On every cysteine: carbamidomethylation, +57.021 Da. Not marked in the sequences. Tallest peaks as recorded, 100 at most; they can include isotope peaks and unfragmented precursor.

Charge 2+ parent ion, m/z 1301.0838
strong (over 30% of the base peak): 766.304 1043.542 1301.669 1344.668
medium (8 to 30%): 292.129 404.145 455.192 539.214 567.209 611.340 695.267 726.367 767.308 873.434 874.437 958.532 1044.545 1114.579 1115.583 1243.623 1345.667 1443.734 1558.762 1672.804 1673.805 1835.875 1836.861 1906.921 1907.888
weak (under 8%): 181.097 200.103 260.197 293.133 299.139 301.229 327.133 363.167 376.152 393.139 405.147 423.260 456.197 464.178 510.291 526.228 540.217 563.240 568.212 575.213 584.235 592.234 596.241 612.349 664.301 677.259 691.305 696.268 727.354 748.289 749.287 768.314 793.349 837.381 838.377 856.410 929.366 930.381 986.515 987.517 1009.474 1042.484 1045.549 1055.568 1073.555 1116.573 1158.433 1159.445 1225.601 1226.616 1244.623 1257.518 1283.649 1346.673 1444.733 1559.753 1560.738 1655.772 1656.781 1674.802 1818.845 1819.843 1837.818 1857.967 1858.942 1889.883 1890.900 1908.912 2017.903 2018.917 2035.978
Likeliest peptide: (-17.03)-QEYYQAYNDVTEAGIFDTSYLK
Certainty: firm
Backbone bonds with an ion: 18 of 21
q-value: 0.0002
Source protein: Putative membrane protein (PBR_2390, D8DUB4)
Location: 962-983
Taxon: Segatella baroniae
Precursor neutral mass: 2600.153 Da
Residues the ladder does not order: Q1-Y3, L21-K22
Fragment ions:
200.10 → int QA
260.20 → y2
292.13 → int YQ
293.13 → int YQ+i
299.14 → int YY-CO
327.13 → int YY
363.17 → int YQA
376.15 → a3
393.14 → int YND
404.15 → b3
405.15 → b3+i
423.26 → y3
455.19 → int YYQ
456.20 → int YYQ+i
464.18 → int AYND
510.29 → y4
526.23 → int YYQA
539.21 → a4
540.22 → a4+i
567.21 → b4
568.21 → b4+i
584.24 → int EYYQ
611.34 → y5
677.26 → b5-H2O
695.27 → b5
696.27 → b5+i
726.37 → y6
748.29 → b6-H2O
749.29 → b6-H2O+i
766.30 → b6
767.31 → b6+i
768.31 → b6+2i
856.41 → y7-NH3
873.43 → y7
874.44 → y7+i
929.37 → b7
986.52 → y8
987.52 → y8+i
1009.47 → y18-NH3(2+)
1043.54 → y9
1044.55 → y9+i
1045.55 → y9+2i
1114.58 → y10
1115.58 → y10+i
1158.43 → b9
1159.45 → b9+i
1225.60 → y11-H2O
1243.62 → y11
1244.62 → y11+i
1344.67 → y12
1345.67 → y12+i
1346.67 → y12+2i
1443.73 → y13
1444.73 → y13+i
1558.76 → y14
1559.75 → y14+i
1655.77 → y15-NH3
1656.78 → y15-NH3+i
1672.80 → y15
1673.81 → y15+i
1674.80 → y15+2i
1818.85 → y16-NH3
1819.84 → y16-NH3+i
1835.88 → y16
1906.92 → y17

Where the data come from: Derived from Segatella baroniae B14. Conditions of this sample: strain: B14; material: cells; medium: M2-B. Protein digestion was performed with trypsin. Instrument: Q Exactive HF, HCD.